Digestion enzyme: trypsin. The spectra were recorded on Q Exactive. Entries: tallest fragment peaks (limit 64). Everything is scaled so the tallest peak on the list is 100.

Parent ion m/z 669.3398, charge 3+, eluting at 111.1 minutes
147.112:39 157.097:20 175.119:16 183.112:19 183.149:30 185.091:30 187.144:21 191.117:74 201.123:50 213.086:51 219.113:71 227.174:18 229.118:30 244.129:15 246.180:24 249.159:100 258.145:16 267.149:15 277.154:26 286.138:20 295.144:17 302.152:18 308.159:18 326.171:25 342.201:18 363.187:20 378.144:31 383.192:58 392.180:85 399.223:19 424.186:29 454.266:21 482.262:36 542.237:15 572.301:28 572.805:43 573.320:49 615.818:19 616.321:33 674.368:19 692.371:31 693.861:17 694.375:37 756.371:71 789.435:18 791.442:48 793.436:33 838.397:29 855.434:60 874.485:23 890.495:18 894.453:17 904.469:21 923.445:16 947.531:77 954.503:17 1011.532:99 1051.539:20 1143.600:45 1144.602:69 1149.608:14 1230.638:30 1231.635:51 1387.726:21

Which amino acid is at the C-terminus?
Lysine (K)

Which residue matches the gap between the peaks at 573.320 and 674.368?
Observed 101.048, residue mass 101.048, matched to threonine (T).

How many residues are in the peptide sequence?
Its length is 17 residues.

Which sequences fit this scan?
{"FALYTDFHHTVTPLSEK": "99%"}

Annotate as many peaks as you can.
[(147.112, "y1"), (363.187, "y3"), (573.320, "y5"), (674.368, "y6"), (874.485, "y8"), (1011.532, "y9"), (756.371, "y13^2"), (894.453, "y15^2"), (219.113, "b2"), (258.145, "y2-H2O"), (191.117, "a2"), (399.223, "int. TVTP")]
Probable co-eluting peptide: GMLLNDPYLSSK, 2+, precursor 669.34. Ions: b3 302.152, y6 694.375, y8 923.445, y10 1149.608